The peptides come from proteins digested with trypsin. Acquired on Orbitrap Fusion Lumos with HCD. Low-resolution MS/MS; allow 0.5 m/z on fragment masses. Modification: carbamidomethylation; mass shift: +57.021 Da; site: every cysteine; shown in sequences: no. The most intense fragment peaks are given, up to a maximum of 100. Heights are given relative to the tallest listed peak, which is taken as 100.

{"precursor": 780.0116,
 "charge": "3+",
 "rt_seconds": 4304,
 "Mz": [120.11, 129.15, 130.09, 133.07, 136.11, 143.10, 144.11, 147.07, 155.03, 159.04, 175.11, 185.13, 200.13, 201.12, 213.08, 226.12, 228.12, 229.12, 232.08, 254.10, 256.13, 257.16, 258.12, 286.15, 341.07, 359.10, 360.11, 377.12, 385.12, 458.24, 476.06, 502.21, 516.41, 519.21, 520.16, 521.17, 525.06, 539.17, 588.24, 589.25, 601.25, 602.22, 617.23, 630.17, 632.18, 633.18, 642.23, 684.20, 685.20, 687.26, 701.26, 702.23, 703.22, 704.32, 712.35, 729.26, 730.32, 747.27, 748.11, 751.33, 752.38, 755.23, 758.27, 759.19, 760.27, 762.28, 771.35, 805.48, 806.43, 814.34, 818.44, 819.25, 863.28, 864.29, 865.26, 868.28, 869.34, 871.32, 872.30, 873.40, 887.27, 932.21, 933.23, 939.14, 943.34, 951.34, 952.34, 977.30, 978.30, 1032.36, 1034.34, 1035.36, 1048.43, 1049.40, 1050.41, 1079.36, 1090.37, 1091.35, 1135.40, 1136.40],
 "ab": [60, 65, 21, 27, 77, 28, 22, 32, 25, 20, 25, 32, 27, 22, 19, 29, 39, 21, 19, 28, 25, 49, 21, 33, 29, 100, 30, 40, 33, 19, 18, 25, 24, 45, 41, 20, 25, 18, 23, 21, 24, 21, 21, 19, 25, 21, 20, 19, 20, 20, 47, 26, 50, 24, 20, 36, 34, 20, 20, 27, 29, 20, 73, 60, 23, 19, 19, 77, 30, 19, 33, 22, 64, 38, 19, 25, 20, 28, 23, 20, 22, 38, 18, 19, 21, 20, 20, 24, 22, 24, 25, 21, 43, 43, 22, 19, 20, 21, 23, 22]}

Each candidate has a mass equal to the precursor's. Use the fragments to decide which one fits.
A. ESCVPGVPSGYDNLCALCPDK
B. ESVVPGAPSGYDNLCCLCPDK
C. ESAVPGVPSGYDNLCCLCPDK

A. The b and y ion matches total 14 for A, 7 for B and 7 for C.

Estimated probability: 99%
Marked peaks: [(359.10, "y3"), (136.11, "imm Y"), (805.48, "y14²⁺"), (863.28, "y7"), (703.22, "y6"), (519.21, "y4"), (377.12, "b3"), (864.29, "y7 isotope"), (932.21, "y17²⁺"), (729.26, "b7"), (818.44, "b15²⁺"), (147.07, "y1"), (360.11, "y3 isotope"), (341.07, "y3-H2O"), (632.18, "y5"), (704.32, "y6 isotope"), (685.20, "y11²⁺ or y6-H2O"), (1090.37, "y9"), (630.17, "b6"), (476.06, "b4")]